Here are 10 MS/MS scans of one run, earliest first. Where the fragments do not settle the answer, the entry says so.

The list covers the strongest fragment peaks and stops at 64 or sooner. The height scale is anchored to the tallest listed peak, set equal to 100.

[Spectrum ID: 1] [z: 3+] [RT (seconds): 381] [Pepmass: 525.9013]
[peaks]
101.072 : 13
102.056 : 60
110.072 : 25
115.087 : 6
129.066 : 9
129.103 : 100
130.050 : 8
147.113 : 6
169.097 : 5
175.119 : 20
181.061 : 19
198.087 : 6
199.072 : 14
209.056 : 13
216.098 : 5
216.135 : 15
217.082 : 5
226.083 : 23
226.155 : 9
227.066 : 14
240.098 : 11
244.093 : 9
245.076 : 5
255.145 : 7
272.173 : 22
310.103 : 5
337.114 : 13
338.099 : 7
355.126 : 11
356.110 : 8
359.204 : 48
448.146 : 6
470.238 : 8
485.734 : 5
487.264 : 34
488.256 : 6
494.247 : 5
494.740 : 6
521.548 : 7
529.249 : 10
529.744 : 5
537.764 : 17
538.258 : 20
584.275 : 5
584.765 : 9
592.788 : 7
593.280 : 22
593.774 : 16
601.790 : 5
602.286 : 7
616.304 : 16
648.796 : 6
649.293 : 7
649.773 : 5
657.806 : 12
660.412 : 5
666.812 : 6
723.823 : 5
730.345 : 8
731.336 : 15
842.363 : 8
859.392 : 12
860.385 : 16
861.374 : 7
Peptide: ENEQSKEN(deam)EQSPR (0.50); or ENEQ(deam)SKENEQSPR (0.45)
Positional isomers that this scan does not fully resolve.
Protein match: Calcium-binding tyrosine phosphorylation-regulated protein (CABYR, O75952) | Residues: 329-341
Identified fragments for the first candidate:
101.072 Imm-Q
102.056 a1
175.119 y1
216.098 a2
216.135 int(SK)
217.082 int(EN(deam)-CO)
226.083 b2-H2O
227.066 b2-NH3
244.093 b2
245.076 int(EN(deam))
255.145 y2-NH3
272.173 y2
355.126 b3-H2O
356.110 b3-NH3
359.204 y3
470.238 y4-NH3
485.734 y8-H2O++
487.264 y4
494.740 y8++
529.249 y9-H2O++
529.744 y9-NH3++
538.258 y9++
593.280 y10-H2O++
593.774 y10-NH3++
602.286 y10++
616.304 y5
657.806 y11-H2O++
666.812 y11++
723.823 y12++
731.336 y6
842.363 y7-H2O
860.385 y7

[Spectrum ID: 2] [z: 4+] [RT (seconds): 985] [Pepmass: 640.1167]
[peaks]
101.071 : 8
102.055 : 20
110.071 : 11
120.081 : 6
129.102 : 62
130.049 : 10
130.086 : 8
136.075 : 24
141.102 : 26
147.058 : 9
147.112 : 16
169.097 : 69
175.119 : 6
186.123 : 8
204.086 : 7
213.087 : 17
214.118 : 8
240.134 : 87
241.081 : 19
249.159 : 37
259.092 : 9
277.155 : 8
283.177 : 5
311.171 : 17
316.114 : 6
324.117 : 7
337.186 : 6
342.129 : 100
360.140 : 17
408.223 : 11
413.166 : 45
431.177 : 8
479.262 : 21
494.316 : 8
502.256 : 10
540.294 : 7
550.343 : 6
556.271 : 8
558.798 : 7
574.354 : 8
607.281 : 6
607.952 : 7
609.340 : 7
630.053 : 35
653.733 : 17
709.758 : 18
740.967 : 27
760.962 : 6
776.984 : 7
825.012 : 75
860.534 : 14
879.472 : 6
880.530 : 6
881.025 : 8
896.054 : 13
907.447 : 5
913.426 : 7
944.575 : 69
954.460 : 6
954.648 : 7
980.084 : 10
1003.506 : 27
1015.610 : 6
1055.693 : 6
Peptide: (ac)-SETAPAAPAAPAPAEKTPVKKKARK (0.99)
Molecular formula: C113H193N33O34 | Protein match: Histone H1.4 (H1-4, P10412) | Residues: 2-26
Identified fragments:
102.055 a1
129.102 y1-H2O
130.049 b1
130.086 y1-NH3
141.102 int(AP-CO)
147.112 y1
169.097 int(AP)
240.134 int(APA)
241.081 b2-H2O
259.092 b2
311.171 int(APAA)
337.186 int(PAAP)
342.129 b3-H2O
360.140 b3
408.223 int(PAAPA)
413.166 b4-H2O
431.177 b4
479.262 int(PAAPAA)
494.316 y13+++
550.343 y15+++
630.053 y18+++
653.733 y19+++
709.758 y21+++
740.967 y13++
825.012 y15++
860.534 y16++
896.054 y17++
944.575 y18++
954.648 y8
980.084 y19++
1015.610 y20++
1055.693 y9

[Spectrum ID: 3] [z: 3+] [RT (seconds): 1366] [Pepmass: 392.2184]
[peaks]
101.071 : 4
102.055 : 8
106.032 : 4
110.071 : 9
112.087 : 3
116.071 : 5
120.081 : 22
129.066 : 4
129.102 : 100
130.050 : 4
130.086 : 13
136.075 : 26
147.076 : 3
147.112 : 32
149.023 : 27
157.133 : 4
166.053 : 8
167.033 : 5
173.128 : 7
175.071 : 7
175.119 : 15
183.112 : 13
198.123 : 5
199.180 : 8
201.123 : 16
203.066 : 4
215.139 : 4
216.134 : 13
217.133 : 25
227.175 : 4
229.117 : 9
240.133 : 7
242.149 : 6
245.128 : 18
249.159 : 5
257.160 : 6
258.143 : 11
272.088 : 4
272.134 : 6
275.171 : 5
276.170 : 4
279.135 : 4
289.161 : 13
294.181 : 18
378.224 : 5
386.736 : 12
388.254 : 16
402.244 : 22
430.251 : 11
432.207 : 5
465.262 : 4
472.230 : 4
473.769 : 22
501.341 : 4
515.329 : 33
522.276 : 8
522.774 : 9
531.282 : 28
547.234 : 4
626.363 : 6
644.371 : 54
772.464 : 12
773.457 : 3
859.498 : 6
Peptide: LDSSKELLNR (0.99)
Molecular formula: C49H87N15O18 | Protein match: Testis-specific gene 10 protein (TSGA10, Q9BZW7) | Residues: 518-527
Identified fragments:
102.055 Imm-E
112.087 Imm-R-NH3
175.119 y1
201.123 a2
229.117 b2
272.134 y2-NH3
289.161 y2
378.224 y6-NH3++
386.736 y6++
402.244 y3
430.251 y7++
432.207 int(SSKE)
473.769 y8++
515.329 y4
522.276 y9-H2O++
522.774 y9-NH3++
531.282 b5
626.363 y5-H2O
644.371 y5
772.464 y6
859.498 y7

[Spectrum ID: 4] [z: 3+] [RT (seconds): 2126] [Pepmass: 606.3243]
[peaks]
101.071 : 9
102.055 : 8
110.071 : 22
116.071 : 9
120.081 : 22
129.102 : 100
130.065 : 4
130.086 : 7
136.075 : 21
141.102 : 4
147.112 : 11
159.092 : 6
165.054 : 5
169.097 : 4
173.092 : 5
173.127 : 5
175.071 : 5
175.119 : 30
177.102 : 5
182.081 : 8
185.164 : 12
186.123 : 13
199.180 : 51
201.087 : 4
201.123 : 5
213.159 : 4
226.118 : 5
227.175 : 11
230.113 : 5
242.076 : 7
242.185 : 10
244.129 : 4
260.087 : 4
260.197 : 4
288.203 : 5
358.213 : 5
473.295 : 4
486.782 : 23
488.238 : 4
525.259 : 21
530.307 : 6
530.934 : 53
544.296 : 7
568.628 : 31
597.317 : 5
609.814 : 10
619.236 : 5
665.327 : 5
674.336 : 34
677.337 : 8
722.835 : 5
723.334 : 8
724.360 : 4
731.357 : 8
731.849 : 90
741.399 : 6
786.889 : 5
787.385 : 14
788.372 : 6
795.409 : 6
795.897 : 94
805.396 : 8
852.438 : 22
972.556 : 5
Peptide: ILKDEMN(deam)KEIEAARR (0.99)
Molecular formula: C76H133N23O26S | Protein match: Outer dense fiber protein 2 (ODF2, Q5BJF6) | Residues: 573-587
Identified fragments:
102.055 Imm-E
173.092 int(EA-CO)
175.119 y1
199.180 a2
201.087 int(EA)
227.175 b2
242.185 int(LK)
244.129 int(KD)
358.213 y6++
473.295 y4
486.782 y8++
488.238 y12+++
530.934 y13+++
544.296 y9++
568.628 y14+++
609.814 y10++
665.327 y11-H2O++
674.336 y11++
723.334 y12-NH3++
731.849 y12++
786.889 y13-H2O++
787.385 y13-NH3++
795.897 y13++
852.438 y14++
972.556 y8

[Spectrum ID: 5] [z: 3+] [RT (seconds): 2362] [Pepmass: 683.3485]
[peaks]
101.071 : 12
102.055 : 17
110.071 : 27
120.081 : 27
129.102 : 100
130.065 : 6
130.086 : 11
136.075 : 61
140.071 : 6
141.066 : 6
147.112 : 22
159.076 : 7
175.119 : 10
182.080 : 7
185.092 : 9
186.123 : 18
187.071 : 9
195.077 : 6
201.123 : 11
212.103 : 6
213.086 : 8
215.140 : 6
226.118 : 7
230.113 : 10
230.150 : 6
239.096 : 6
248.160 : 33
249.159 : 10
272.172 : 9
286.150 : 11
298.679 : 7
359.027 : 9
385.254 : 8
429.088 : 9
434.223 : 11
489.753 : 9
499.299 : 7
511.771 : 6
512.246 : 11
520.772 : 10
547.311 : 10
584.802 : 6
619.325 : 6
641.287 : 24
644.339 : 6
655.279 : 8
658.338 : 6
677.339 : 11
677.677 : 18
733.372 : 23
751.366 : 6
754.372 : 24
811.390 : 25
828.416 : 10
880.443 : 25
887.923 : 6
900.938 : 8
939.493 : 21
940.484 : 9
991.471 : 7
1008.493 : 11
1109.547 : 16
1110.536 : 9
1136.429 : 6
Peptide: REPEELGKTQFGEIGETK (0.99)
Molecular formula: C88H142N24O32 | Protein match: Outer dynein arm-docking complex subunit 4 (ODAD4, Q96NG3) | Residues: 644-661
Identified fragments:
101.071 Imm-Q
102.055 Imm-E
120.081 Imm-F
129.102 y1-H2O
130.086 y1-NH3
147.112 y1
159.076 int(GE-CO)
186.123 int(GK)
187.071 int(GE)
212.103 int(TQ-H2O)
230.113 int(TQ)
230.150 y2-H2O
248.160 y2
286.150 b2
434.223 y4
511.771 b9-H2O++
512.246 b4
520.772 b9++
547.311 y5
584.802 b10++
619.325 y11++
641.287 b5
658.338 b11++
677.339 parent-H2O+++
677.677 parent-NH3+++
733.372 y7
751.366 b13++
754.372 b6
811.390 b7
880.443 y8
900.938 b16++
939.493 b8
991.471 y9-NH3
1008.493 y9
1109.547 y10

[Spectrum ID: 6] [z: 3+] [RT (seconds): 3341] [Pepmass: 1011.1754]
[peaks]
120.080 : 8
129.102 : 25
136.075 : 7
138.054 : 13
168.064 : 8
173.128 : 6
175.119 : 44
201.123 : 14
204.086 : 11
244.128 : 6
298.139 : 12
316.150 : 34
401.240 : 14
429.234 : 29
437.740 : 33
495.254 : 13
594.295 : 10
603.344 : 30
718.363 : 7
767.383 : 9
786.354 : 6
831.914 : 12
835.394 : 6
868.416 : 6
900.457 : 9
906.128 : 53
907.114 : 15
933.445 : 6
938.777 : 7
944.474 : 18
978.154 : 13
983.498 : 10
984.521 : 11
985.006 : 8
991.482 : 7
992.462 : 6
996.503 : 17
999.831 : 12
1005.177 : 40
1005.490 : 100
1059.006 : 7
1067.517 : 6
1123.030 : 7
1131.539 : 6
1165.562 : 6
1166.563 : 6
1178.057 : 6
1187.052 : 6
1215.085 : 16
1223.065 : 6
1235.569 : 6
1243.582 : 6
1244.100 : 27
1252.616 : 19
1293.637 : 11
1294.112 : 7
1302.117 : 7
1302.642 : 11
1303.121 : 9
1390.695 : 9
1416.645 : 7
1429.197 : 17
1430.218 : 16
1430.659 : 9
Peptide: VTDLVNQQQTLEEKMREDRDSLVER (0.99)
Molecular formula: C124H211N39O47S | Protein match: Outer dense fiber protein 2 (ODF2, Q5BJF6) | Residues: 469-493
Identified fragments:
173.128 a2
175.119 y1
201.123 b2
298.139 b3-H2O
316.150 b3
401.240 a4
429.234 b4
437.740 y7++
495.254 y8++
603.344 y5
718.363 y6
767.383 y12++
831.914 y13++
906.128 y22+++
944.474 y23+++
978.154 y24+++
1005.177 parent-H2O+++
1005.490 parent-NH3+++
1059.006 y17-NH3++
1215.085 b20++
1244.100 y20-NH3++
1252.616 y20++
1293.637 y21-NH3++
1429.197 b24++

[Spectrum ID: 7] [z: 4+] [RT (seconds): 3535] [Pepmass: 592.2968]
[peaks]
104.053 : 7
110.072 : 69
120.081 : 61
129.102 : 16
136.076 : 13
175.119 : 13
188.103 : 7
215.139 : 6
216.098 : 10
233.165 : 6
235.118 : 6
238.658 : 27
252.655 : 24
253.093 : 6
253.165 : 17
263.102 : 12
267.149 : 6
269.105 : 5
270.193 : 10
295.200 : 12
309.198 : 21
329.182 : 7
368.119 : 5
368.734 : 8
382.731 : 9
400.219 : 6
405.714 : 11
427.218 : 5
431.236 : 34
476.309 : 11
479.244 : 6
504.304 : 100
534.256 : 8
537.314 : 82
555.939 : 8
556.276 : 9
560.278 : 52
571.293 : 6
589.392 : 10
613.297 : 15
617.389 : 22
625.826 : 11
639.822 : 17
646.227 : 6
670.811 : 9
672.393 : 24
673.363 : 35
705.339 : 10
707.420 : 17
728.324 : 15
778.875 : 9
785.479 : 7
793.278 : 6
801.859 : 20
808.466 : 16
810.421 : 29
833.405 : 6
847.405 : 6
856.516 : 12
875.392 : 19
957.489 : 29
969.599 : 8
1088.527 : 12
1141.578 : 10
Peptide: IRPHIFFDDHMFHIEGAQR (0.99)
Molecular formula: C108H156N32O27S | Protein match: Cytosolic 5'-nucleotidase 1B (NT5C1B, Q96P26) | Residues: 577-595
Identified fragments:
104.053 Imm-M
110.072 Imm-H
120.081 Imm-F
175.119 y1
235.118 int(PH)
252.655 b4++
253.093 int(DH)
253.165 b2-NH3
263.102 int(FD)
269.105 int(HM)
270.193 b2
309.198 b5++
368.119 int(DDH)
382.731 b6++
405.714 y7++
431.236 y4
476.309 a4
479.244 y8++
504.304 b4
560.278 y5
571.293 b9++
589.392 a5
613.297 y10++
617.389 b5
639.822 b10++
670.811 y11++
673.363 y6
705.339 b11++
728.324 y12++
778.875 b12++
801.859 y13++
810.421 y7
847.405 b13++
875.392 y14++
957.489 y8
1088.527 y9
1141.578 b9
Probably co-isolated: NTLAIPLTDVK (2+), giving b2 216.098, b3 329.182, b4 400.219, y6 672.393, y7 785.479, y8 856.516, y9 969.599

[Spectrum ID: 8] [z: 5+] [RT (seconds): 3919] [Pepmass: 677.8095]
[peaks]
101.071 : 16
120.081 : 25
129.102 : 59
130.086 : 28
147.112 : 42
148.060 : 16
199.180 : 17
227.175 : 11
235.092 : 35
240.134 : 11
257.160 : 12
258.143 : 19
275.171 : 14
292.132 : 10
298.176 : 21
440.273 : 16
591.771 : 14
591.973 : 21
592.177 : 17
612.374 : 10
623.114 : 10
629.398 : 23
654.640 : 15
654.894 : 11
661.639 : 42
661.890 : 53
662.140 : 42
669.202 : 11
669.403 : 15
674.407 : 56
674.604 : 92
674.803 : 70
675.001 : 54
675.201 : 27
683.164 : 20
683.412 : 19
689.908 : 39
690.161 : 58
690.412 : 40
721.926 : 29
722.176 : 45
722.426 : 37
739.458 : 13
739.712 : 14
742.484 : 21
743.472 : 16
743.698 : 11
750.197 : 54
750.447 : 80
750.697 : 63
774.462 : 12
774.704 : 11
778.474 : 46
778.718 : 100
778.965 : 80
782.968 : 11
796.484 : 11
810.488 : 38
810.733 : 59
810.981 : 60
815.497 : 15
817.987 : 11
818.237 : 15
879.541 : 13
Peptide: VSEDLRSRIEVLKRKVIEKVQHIQLLQK (0.60)
Identified fragments:
101.071 Imm-Q
129.102 y1-H2O
130.086 y1-NH3
147.112 y1
257.160 y2-H2O
258.143 y2-NH3
275.171 y2
440.273 y7++
612.374 y5-NH3
629.398 y5
674.407 parent-NH3^5
674.604 parent-NH3^5 iso1
674.803 parent-NH3^5 iso2
675.001 parent-NH3^5 iso3
742.484 y6
879.541 y7

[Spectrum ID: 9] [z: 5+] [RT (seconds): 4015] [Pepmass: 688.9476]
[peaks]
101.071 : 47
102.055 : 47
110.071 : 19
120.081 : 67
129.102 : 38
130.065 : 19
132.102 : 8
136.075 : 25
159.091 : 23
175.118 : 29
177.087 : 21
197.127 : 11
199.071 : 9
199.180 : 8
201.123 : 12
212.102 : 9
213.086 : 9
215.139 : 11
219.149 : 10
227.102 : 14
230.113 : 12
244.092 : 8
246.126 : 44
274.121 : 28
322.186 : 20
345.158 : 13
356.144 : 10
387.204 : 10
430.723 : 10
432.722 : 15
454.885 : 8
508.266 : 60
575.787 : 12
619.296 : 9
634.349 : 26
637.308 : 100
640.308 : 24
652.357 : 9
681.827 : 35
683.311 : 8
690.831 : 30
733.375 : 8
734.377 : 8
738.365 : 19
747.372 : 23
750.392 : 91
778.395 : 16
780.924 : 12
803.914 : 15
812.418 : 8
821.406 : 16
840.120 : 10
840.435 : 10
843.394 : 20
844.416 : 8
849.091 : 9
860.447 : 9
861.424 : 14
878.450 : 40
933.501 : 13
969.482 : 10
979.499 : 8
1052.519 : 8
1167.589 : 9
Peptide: C(cam)IIKHPN(deam)GTQETILLNHTFNETQIEWFR (0.98)
Molecular formula: C154H234N42O46S | Protein match: Aconitate hydratase, mitochondrial (ACO2, Q99798) | Residues: 740-767
Identified fragments:
101.071 Imm-Q
102.055 Imm-E
110.071 Imm-H
120.081 Imm-F
159.091 Imm-W
175.118 y1
197.127 int(TI-H2O)
212.102 int(TQ-H2O)
213.086 int(PN(deam))
215.139 int(TI)
230.113 int(TQ)
244.092 int(NE)
246.126 a2
274.121 b2
322.186 y2
387.204 b3
430.723 y6-H2O++
432.722 b7++
508.266 y3
575.787 b10++
619.296 y4-H2O
634.349 b5-H2O
637.308 y4
640.308 b11++
652.357 b5
681.827 b12-H2O++
690.831 b12++
738.365 b13-H2O++
747.372 b13++
750.392 y5
778.395 b20+++
803.914 b14++
821.406 b21+++
861.424 y6-NH3
878.450 y6
979.499 y7

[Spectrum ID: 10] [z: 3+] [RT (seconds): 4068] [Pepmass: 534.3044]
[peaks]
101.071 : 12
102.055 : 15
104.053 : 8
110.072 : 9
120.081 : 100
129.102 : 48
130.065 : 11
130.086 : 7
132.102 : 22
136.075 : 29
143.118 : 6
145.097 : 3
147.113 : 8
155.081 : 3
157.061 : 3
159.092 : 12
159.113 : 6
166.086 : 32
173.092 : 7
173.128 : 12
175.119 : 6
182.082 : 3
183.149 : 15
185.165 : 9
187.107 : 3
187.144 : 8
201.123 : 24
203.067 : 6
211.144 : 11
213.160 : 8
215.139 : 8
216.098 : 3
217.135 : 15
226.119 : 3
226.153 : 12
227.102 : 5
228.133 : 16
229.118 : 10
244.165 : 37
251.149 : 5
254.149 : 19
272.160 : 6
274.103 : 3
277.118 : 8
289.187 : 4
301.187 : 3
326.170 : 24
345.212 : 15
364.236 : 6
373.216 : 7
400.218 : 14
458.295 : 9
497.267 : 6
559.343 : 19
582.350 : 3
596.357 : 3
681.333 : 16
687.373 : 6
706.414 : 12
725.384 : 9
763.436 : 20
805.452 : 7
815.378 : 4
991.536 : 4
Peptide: ATVQPLDLGFTITPK (0.99)
Molecular formula: C74H121N17O22
Identified fragments:
101.071 Imm-Q
120.081 Imm-F
129.102 y1-H2O
130.086 y1-NH3
145.097 a2
147.113 y1
155.081 b2-H2O
173.092 b2
226.153 y2-H2O
244.165 y2
254.149 b3-H2O
272.160 b3
326.170 int(PLD)
345.212 y3
373.216 y7-H2O++
400.218 b4
458.295 y4
497.267 b5
559.343 y5
706.414 y6
725.384 b7
763.436 y7
991.536 y9

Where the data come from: The specimen is from Homo sapiens. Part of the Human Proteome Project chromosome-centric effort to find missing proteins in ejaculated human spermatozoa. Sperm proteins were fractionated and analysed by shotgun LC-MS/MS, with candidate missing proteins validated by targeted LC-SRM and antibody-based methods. Sample conditions: material: ejaculated spermatozoa. Cleaved with trypsin. Fragmentation = HCD.